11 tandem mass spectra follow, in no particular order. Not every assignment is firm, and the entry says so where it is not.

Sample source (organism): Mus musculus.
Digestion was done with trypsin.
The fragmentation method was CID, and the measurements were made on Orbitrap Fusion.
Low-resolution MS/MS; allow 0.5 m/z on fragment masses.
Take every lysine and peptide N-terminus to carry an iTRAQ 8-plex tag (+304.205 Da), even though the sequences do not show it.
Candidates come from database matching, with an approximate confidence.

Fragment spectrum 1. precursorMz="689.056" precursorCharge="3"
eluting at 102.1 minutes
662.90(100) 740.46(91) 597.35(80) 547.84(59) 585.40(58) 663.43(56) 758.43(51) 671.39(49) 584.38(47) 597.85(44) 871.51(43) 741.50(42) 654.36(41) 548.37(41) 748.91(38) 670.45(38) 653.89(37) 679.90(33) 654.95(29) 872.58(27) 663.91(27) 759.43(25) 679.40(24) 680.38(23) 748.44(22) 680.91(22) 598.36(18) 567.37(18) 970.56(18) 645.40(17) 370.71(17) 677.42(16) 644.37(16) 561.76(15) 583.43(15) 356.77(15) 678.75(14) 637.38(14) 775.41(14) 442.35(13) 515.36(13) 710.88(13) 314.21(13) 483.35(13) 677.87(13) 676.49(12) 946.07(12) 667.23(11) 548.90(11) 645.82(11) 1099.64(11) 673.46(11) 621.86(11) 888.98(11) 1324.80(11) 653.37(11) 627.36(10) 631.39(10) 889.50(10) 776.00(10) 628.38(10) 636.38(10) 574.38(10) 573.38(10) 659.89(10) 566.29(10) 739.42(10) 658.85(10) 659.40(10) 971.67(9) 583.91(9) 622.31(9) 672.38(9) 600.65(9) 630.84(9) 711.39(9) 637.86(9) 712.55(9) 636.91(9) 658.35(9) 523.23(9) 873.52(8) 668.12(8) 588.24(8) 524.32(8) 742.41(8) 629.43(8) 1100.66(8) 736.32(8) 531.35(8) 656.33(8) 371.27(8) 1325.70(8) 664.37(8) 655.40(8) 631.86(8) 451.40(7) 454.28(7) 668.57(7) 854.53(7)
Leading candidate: HQGLPQEVLNENLLR selected as M+1 [strong, 85%]
Cleavages seen: 10 of 14 | Order not shown by the fragments: Q2-G3, P5-Q6, N12-L13, L14-R15
Identified fragments: 515.36 -> y(4) | 644.37 -> y(5) | 758.43 -> y(6) | 871.51 -> y(7) | 970.56 -> y(8) | 1099.64 -> y(9) | 1324.80 -> y(11) | 662.90 -> y(11)²⁺ | 442.35 -> b(1) | 627.36 -> b(3) | 740.46 -> b(4) | 483.35 -> b(6)²⁺ | 547.84 -> b(7)²⁺ | 597.35 -> b(8)²⁺ | 654.36 -> b(9)²⁺ | 775.41 -> b(11)²⁺ | 888.98 -> b(13)²⁺ | 854.53 -> y(7)-NH3 | 741.50 -> b(4) iso1 | 759.43 -> y(6) iso1 | 872.58 -> y(7) iso1 | 971.67 -> y(8) iso1 | 1100.66 -> y(9) iso1 | 1325.70 -> y(11) iso1

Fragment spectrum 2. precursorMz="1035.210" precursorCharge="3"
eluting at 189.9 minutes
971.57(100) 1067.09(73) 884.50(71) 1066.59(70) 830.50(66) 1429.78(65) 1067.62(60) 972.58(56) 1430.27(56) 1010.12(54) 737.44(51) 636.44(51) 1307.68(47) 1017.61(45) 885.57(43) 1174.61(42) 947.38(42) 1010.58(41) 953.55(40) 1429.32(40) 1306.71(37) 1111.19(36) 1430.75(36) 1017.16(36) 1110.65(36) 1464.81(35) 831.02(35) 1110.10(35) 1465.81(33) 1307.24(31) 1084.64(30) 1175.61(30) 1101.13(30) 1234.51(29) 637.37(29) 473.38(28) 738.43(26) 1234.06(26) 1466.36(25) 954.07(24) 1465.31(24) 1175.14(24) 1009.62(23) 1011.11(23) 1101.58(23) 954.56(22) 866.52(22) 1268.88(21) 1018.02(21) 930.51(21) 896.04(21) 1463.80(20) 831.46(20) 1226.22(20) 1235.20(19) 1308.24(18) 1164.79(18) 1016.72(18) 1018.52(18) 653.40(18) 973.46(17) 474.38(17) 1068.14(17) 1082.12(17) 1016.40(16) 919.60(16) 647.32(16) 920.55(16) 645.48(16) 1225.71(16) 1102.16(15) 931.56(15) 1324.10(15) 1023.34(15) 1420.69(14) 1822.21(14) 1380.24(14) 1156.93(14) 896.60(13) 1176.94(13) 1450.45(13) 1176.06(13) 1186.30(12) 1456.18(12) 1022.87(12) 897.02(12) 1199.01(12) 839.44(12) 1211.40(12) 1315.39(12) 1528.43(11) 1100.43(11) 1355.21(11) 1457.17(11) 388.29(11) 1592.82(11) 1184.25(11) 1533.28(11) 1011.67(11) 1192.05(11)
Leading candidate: NLLSDDDSEGLTLLDLLSFTYQVAR selected as M+1 [strong, 85%]
Cleavages seen: 15 of 24 | Order not shown by the fragments: N1-L3, D5-S8, E9-L11, T12-L13, Q22-V23
Identified fragments: 473.38 -> y(4) | 636.44 -> y(5) | 737.44 -> y(6) | 884.50 -> y(7) | 971.57 -> y(8) | 1084.64 -> y(9) | 1186.30 -> y(21)²⁺ | 645.48 -> b(3) | 1164.79 -> b(8) | 1463.80 -> b(11) | 839.44 -> b(13)²⁺ | 896.04 -> b(14)²⁺ | 953.55 -> b(15)²⁺ | 1010.12 -> b(16)²⁺ | 1066.59 -> b(17)²⁺ | 1110.10 -> b(18)²⁺ | 1234.51 -> b(20)²⁺ | 1429.32 -> b(23)²⁺ | 1464.81 -> b(24)²⁺ | 866.52 -> y(7)-H2O | 1101.13 -> b(18)-H2O²⁺ | 1306.71 -> b(21)-H2O²⁺ | 830.50 -> b(13)-H2O²⁺ or b(5)-NH3 | 738.43 -> y(6) iso1 | 885.57 -> y(7) iso1 | 972.58 -> y(8) iso1

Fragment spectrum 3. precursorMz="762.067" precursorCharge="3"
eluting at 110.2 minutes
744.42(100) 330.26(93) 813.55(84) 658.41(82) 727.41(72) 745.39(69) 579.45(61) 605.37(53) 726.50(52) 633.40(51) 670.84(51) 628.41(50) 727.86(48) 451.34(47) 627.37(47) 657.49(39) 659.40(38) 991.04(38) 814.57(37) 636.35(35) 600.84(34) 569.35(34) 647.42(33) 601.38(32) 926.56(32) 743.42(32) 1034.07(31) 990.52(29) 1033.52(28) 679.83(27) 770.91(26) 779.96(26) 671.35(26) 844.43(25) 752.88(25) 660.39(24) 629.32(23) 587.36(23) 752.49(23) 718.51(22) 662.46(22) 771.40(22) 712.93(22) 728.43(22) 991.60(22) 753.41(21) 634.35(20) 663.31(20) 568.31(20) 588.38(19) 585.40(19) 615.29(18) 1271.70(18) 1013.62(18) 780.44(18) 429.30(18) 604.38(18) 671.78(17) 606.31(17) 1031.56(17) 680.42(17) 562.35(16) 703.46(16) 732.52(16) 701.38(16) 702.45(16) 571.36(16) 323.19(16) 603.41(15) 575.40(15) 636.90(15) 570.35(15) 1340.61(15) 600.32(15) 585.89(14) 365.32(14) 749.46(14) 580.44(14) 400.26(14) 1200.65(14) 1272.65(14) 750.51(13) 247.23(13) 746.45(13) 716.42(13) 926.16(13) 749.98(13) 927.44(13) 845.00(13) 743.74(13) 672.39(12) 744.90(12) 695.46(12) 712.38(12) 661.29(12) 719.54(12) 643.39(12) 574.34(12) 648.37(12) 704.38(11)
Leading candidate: SSEDLSNYASISFQK [strong, 90%]
Cleavages seen: 7 of 14 | Order not shown by the fragments: S1-Y8
Identified fragments: 451.34 -> y(1) | 579.45 -> y(2) | 726.50 -> y(3) | 813.55 -> y(4) | 926.56 -> y(5) | 1013.62 -> y(6) | 1200.65 -> b(8) | 600.84 -> b(8)²⁺ | 1271.70 -> b(9) | 636.35 -> b(9)²⁺ | 679.83 -> b(10)²⁺ | 779.96 -> b(12)²⁺ | 562.35 -> y(2)-NH3 | 627.37 -> b(9)-H2O²⁺ | 670.84 -> b(10)-H2O²⁺ | 727.41 -> b(11)-H2O²⁺ | 580.44 -> y(2) iso1 | 814.57 -> y(4) iso1 | 927.44 -> y(5) iso1 | 1272.65 -> b(9) iso1

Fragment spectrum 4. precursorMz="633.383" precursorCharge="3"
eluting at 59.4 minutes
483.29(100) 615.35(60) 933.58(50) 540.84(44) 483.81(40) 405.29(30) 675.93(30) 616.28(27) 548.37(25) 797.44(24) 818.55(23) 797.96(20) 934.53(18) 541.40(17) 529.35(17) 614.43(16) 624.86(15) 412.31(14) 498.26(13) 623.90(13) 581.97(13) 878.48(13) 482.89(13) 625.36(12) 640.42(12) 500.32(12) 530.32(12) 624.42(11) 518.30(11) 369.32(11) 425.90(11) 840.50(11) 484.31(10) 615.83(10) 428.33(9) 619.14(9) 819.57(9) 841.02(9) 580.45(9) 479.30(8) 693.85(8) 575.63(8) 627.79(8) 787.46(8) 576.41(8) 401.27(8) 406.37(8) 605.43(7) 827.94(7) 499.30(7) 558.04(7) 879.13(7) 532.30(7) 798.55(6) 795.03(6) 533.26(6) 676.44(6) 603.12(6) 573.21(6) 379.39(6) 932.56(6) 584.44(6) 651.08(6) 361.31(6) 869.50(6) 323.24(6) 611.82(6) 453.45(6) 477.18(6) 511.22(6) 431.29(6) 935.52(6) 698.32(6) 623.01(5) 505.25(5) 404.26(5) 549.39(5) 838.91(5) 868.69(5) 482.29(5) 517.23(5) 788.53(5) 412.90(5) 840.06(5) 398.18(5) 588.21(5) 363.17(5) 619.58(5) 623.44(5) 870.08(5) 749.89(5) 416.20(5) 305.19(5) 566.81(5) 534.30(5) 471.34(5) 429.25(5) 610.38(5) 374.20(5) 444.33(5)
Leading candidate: KLN(deam)DAQAPK [strong, 95%]
Cleavages seen: 6 of 8 | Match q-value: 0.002 | Order not shown by the fragments: A5-Q6, P8-K9
Identified fragments: 548.37 -> y(2) | 619.58 -> y(3) | 818.55 -> y(5) | 933.58 -> y(6) | 369.32 -> b(1)²⁺ | 425.90 -> b(2)²⁺ | 483.29 -> b(3)²⁺ | 540.84 -> b(4)²⁺ | 640.42 -> b(6)²⁺ | 675.93 -> b(7)²⁺ | 549.39 -> y(2) iso1 | 819.57 -> y(5) iso1 | 934.53 -> y(6) iso1

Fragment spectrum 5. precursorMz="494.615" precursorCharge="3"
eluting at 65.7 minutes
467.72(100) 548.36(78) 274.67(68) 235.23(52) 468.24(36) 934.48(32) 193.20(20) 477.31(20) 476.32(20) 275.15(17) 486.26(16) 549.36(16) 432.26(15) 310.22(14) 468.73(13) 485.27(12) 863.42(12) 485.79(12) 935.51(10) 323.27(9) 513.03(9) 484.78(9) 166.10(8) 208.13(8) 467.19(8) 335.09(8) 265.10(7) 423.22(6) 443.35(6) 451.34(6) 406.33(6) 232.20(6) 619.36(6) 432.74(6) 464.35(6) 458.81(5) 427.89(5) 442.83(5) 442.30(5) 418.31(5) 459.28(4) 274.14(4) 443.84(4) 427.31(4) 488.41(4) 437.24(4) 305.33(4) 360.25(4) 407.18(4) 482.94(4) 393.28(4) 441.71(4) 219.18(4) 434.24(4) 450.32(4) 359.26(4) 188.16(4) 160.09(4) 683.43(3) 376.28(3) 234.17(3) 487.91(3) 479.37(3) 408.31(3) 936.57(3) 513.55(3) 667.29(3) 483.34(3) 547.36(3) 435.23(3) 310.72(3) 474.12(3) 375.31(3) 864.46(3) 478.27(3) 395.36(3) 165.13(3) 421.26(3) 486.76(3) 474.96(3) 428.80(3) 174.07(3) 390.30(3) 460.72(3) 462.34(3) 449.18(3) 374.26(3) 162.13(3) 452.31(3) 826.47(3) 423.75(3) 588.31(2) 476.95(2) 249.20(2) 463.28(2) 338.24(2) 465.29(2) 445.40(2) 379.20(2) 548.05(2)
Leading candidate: LN(deam)DSQAPK [moderate, 80%] or LNDSQ(deam)APK [very weak, 15%]
Same sequence; the site is what is uncertain.
Identified fragments (first sequence): 451.34 -> y(1) | 548.36 -> y(2) | 274.67 -> y(2)²⁺ | 619.36 -> y(3) | 310.22 -> y(3)²⁺ | 418.31 -> b(1) | 863.42 -> b(5) | 432.26 -> b(5)²⁺ | 934.48 -> b(6) | 467.72 -> b(6)²⁺ | 549.36 -> y(2) iso1 | 864.46 -> b(5) iso1 | 935.51 -> b(6) iso1

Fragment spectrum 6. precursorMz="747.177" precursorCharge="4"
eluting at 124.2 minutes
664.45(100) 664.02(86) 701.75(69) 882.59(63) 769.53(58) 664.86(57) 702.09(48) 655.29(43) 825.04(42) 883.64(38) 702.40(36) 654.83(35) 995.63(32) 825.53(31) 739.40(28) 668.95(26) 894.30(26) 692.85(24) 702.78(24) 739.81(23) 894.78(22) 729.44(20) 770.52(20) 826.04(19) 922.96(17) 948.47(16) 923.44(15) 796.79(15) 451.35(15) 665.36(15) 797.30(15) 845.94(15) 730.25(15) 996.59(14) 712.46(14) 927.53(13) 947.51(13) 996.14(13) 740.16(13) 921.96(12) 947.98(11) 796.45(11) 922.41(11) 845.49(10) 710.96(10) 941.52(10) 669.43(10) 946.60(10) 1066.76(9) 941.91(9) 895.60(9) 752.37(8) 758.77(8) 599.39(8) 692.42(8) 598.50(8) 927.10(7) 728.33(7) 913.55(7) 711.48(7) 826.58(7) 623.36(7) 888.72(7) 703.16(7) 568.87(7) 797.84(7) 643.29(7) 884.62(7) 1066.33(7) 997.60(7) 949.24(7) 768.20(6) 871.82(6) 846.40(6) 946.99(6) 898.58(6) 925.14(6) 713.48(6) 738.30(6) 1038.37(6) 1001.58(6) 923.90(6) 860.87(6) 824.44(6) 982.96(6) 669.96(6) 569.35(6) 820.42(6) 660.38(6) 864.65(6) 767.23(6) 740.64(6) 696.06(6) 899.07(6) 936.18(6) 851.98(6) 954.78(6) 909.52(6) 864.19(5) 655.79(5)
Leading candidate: KTGQ(deam)LFHIDFGHILGNFK [moderate, 70%] or KTGQLFHIDFGHILGNFK selected as M+1 [very weak, 10%]
A deamidated peptide is hard to tell from a heavier isotope of the unmodified one.
Identified fragments (first sequence): 451.35 -> y(1) | 598.50 -> y(2) | 712.46 -> y(3) | 769.53 -> y(4) | 882.59 -> y(5) | 995.63 -> y(6) | 668.95 -> y(9)²⁺ | 925.14 -> y(13)²⁺ | 654.83 -> y(14)³⁺ | 825.53 -> b(9)²⁺ | 927.53 -> b(11)²⁺ | 996.14 -> b(12)²⁺ | 664.45 -> b(12)³⁺ | 702.40 -> b(13)³⁺ | 713.48 -> y(3) iso1 | 770.52 -> y(4) iso1 | 883.64 -> y(5) iso1

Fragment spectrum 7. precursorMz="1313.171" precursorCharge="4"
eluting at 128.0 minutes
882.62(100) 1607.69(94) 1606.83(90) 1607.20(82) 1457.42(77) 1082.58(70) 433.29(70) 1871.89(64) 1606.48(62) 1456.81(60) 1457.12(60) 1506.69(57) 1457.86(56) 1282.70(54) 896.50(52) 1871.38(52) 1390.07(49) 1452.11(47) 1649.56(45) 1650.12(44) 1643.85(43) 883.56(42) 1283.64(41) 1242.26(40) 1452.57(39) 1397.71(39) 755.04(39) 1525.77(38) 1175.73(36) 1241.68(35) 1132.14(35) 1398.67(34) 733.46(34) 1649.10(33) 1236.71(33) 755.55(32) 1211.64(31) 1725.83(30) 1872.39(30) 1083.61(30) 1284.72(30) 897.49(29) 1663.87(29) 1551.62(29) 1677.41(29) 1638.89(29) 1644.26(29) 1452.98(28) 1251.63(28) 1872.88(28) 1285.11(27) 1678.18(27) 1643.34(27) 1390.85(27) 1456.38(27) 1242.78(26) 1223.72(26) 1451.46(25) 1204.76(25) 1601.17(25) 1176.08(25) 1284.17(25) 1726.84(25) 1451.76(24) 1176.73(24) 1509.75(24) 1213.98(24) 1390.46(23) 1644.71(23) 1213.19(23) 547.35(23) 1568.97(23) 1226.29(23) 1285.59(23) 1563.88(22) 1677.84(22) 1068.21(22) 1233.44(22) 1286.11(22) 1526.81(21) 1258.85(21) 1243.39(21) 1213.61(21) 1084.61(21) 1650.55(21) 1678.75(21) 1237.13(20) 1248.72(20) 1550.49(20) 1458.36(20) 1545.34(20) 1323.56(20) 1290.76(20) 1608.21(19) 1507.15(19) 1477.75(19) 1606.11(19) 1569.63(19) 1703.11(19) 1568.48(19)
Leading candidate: QPAPALPPKPPKPTTVAN(deam)NSMNNNMSLQDAEWYWGDISR [very weak, 20%] or QPAPALPPKPPKPTTVANN(deam)SMNNNMSLQDAEWYWGDISR [very weak, 20%] or QPAPALPPKPPKPTTVANNSMN(deam)NNMSLQDAEWYWGDISR [very weak, 15%] or QPAPALPPKPPKPTTVANNSMNN(deam)NMSLQDAEWYWGDISR [very weak, 15%]
Same sequence; the site is what is uncertain.
Identified fragments (first sequence): 547.35 -> y(5) | 733.46 -> y(6) | 896.50 -> y(7) | 1082.58 -> y(8) | 1211.64 -> y(9) | 1282.70 -> y(10) | 1397.71 -> y(11) | 1525.77 -> y(12) | 1638.89 -> y(13) | 1725.83 -> y(14) | 1509.75 -> y(26)²⁺ | 1871.38 -> y(30)²⁺ | 1456.81 -> y(33)³⁺ | 1606.83 -> y(38)³⁺ | 433.29 -> b(1) | 882.62 -> b(6) | 755.04 -> b(9)²⁺ | 1606.11 -> b(10) | 1703.11 -> b(11) | 1068.21 -> b(12)²⁺ | 1132.14 -> b(24)³⁺ | 1175.73 -> b(25)³⁺ | 1390.46 -> b(31)³⁺ | 1506.69 -> b(33)³⁺ | 1663.87 -> b(37)³⁺ | 1323.56 -> y(22)²⁺ or b(29)³⁺ | 1452.11 -> b(20)-H2O²⁺ or b(32)³⁺ | 883.56 -> b(6) iso1 | 897.49 -> y(7) iso1 | 1083.61 -> y(8) iso1 | 1283.64 -> y(10) iso1 | 1398.67 -> y(11) iso1 | 1526.81 -> y(12) iso1 | 1726.84 -> y(14) iso1

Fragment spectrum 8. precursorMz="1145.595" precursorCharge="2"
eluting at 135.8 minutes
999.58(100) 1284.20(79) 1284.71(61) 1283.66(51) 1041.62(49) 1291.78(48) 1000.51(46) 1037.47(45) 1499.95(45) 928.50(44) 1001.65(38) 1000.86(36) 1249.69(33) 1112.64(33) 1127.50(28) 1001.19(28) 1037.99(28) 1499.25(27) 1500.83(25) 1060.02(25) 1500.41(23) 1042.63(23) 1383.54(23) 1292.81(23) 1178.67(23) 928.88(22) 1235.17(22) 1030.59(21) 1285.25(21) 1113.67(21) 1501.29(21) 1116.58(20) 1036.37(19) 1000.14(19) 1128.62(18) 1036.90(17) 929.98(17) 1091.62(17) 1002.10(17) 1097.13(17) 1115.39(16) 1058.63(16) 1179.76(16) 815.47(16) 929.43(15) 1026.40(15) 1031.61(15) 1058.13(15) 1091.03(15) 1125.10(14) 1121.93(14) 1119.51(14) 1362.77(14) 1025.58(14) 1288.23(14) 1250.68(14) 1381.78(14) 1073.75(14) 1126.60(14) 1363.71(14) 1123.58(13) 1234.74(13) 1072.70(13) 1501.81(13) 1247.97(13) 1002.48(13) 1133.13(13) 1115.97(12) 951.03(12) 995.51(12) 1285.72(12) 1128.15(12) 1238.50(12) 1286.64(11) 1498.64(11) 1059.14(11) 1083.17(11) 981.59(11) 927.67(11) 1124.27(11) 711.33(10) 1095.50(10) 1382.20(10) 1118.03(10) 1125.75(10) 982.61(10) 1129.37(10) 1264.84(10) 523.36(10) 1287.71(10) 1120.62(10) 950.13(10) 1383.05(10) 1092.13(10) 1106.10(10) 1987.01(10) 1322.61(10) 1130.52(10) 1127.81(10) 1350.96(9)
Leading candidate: AFYEILHLPNLNEEQR [very strong, 99%]
Cleavages seen: 6 of 15 | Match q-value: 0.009 | Order not shown by the fragments: A1-F2, Y3-E4, P9-R16
Identified fragments: 999.58 -> y(8) | 1112.64 -> y(9) | 1249.69 -> y(10) | 1362.77 -> y(11) | 523.36 -> b(2) | 815.47 -> b(4) | 928.50 -> b(5) | 1041.62 -> b(6) | 1178.67 -> b(7) | 1291.78 -> b(8) | 1042.63 -> b(6) iso1 | 1113.67 -> y(9) iso1 | 1179.76 -> b(7) iso1 | 1250.68 -> y(10) iso1 | 1292.81 -> b(8) iso1 | 1363.71 -> y(11) iso1

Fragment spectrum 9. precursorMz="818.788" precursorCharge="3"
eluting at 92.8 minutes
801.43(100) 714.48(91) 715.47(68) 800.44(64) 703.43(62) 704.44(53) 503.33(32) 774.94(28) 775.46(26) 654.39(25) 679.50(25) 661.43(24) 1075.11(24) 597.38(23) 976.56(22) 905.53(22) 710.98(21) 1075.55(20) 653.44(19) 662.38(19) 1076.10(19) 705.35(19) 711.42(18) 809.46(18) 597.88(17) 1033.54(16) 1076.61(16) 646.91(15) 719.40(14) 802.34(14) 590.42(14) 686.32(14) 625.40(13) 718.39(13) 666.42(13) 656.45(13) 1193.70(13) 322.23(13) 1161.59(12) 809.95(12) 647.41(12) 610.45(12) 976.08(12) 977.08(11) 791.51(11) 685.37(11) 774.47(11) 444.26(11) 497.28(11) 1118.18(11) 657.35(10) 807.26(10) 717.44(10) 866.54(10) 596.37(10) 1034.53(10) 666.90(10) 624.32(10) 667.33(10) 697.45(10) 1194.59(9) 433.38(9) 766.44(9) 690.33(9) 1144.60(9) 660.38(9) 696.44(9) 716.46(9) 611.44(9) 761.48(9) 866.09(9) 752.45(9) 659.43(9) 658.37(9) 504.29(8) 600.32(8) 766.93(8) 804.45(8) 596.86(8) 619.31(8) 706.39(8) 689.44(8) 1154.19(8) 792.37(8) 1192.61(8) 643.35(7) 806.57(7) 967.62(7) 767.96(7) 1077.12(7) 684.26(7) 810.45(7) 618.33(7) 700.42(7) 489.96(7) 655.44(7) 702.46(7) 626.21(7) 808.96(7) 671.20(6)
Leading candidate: KQISNLQQSISDAEQR selected as M+1 [moderate, 80%]
Identified fragments: 503.33 -> y(4) | 618.33 -> y(5) | 905.53 -> y(8) | 1033.54 -> y(9) | 1161.59 -> y(10) | 433.38 -> b(2)²⁺ | 489.96 -> b(3)²⁺ | 774.94 -> b(8)²⁺ | 976.08 -> b(12)²⁺ | 800.44 -> y(7)-H2O | 801.43 -> y(7)-NH3 | 504.29 -> y(4) iso1 | 802.34 -> y(7)-NH3 iso1 | 1034.53 -> y(9) iso1

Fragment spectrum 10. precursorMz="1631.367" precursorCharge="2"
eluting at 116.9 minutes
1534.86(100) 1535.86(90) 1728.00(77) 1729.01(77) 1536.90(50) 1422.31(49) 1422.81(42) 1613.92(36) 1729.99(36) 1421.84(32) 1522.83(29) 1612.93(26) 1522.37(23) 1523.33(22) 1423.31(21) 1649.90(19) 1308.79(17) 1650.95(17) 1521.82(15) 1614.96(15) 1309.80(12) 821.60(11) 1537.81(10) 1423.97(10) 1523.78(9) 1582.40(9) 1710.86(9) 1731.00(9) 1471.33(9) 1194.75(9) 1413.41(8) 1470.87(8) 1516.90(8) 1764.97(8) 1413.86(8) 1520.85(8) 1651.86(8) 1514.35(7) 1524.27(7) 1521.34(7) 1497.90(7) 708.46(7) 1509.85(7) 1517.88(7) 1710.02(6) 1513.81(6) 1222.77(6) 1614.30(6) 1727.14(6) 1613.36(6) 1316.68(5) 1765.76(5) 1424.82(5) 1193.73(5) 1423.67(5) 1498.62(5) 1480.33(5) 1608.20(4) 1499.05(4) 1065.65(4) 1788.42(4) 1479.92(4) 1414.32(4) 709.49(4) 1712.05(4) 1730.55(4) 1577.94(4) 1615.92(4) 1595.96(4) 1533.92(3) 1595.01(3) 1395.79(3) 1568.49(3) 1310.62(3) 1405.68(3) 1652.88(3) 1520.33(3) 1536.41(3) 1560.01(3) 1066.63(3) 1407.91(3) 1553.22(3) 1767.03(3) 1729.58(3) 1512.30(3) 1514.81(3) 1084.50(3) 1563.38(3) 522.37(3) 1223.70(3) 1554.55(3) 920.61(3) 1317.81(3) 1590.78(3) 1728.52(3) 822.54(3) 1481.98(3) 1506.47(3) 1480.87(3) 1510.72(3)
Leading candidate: N(deam)GFIQSLKDDPSQSTNVLGEAK [moderate, 75%] or NGFIQ(deam)SLKDDPSQSTNVLGEAK [very weak, 10%]
Same sequence; the site is what is uncertain.
Identified fragments (first sequence): 522.37 -> y(2) | 708.46 -> y(4) | 821.60 -> y(5) | 920.61 -> y(6) | 1222.77 -> y(9) | 1534.86 -> y(12) | 1649.90 -> y(13) | 1764.97 -> y(14) | 1421.84 -> y(21)²⁺ | 1065.65 -> b(7) | 1497.90 -> b(8) | 1612.93 -> b(9) | 1728.00 -> b(10) | 1516.90 -> y(12)-H2O | 1479.92 -> b(8)-H2O | 1595.01 -> b(9)-H2O | 1710.02 -> b(10)-H2O | 1710.86 -> b(10)-NH3 | 822.54 -> y(5) iso1 | 1066.63 -> b(7) iso1 | 1223.70 -> y(9) iso1 | 1535.86 -> y(12) iso1 | 1650.95 -> y(13) iso1 | 1712.05 -> b(10)-NH3 iso1

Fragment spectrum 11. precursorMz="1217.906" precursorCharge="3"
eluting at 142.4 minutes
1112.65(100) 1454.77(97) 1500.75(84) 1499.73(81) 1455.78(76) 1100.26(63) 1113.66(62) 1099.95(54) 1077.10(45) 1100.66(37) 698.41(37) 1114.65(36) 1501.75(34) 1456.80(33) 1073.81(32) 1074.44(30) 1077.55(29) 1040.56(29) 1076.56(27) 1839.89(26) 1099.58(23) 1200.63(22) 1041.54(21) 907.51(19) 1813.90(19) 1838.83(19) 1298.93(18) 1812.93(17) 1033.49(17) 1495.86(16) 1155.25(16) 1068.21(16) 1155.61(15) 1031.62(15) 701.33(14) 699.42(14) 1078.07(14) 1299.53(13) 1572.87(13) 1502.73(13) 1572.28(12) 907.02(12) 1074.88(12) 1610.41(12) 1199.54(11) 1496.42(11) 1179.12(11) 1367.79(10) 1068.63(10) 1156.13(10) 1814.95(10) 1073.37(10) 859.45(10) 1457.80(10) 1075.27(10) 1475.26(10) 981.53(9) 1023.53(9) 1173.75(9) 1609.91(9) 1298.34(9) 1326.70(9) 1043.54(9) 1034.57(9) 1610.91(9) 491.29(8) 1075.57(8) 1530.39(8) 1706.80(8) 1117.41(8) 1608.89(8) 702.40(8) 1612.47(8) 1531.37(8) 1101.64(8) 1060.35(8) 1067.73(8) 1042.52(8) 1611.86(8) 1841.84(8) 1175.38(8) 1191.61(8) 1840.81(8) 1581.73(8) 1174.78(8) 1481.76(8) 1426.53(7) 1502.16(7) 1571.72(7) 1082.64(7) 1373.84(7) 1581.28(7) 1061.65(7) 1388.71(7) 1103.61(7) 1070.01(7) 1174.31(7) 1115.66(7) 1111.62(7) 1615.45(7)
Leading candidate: LYQSAGGMPGGMPGGFPGGGAPPSGGASSGPTIEEVD selected as M+1 [moderate, 65%] or LYQ(deam)SAGGMPGGMPGGFPGGGAPPSGGASSGPTIEEVD [very weak, 5%]
A deamidated peptide is hard to tell from a heavier isotope of the unmodified one.
Identified fragments (first sequence): 491.29 -> y(4) | 859.45 -> y(8) | 1033.49 -> y(10) | 1499.73 -> y(16) | 1838.83 -> y(21) | 981.53 -> b(7) | 1112.65 -> b(8) | 1454.77 -> b(12) | 1608.89 -> b(14) | 1812.93 -> b(16) | 1076.56 -> b(21)²⁺ | 1173.75 -> b(23)²⁺ | 1200.63 -> y(13)-H2O | 1481.76 -> y(16)-H2O | 1191.61 -> b(9)-H2O | 1067.73 -> b(21)-H2O²⁺ | 1571.72 -> b(33)-H2O²⁺ | 1034.57 -> y(10) iso1 | 1113.66 -> b(8) iso1 | 1455.78 -> b(12) iso1 | 1500.75 -> y(16) iso1 | 1813.90 -> b(16) iso1 | 1839.89 -> y(21) iso1